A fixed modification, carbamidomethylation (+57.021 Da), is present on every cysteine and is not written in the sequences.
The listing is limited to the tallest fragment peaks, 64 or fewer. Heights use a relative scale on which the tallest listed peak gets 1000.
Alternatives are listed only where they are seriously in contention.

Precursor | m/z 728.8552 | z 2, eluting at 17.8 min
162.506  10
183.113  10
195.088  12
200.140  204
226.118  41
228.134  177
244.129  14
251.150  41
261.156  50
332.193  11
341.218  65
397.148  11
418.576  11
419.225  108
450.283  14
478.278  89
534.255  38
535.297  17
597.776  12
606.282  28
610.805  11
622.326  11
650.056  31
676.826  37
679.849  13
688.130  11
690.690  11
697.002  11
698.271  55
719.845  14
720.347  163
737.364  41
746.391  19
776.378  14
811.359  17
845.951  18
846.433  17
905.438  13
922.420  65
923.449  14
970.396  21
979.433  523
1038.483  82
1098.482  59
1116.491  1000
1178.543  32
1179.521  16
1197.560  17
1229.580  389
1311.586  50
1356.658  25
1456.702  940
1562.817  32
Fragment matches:
- 261.16: y2
- 332.19: y3
- 419.23: y4
- 534.26: y5
- 720.35: y7
- 922.42: y9
- 979.43: y10
- 1116.49: y11
- 1229.58: y12
- 228.13: b2
- 341.22: b3
- 478.28: b4
- 535.30: b5
- 622.33: b6
- 737.36: b7
- 923.45: b9
- 1038.48: b10
- 244.13: y2-NH3
- 1098.48: y11-H2O
- 606.28: y12-H2O²⁺
- 905.44: b9-H2O
- 1178.54: b12-H2O
- 1179.52: b12-NH3
- 200.14: a2
- 450.28: a4
- 719.85: parent-H2O²⁺
- 1456.70: parent
- 195.09: internal-HG
- 251.15: internal-IH
- 397.15: internal-HGSD
First choice: NIIHGSDSVDSANK
ID confidence: 99%
Other contenders: none found
Modifications: none; Calculated mass: 1455.6954 Da; Intensity explained: 90%; Bonds covered: 10 of 13; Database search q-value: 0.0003

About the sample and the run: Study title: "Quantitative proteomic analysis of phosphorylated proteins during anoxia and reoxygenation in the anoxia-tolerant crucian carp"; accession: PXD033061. Sample from Carassius carassius. Conditions of this sample: material: brain; extract: phosphopeptides (TiO2 enrichment). For digestion, trypsin was used. MS used: Q Exactive.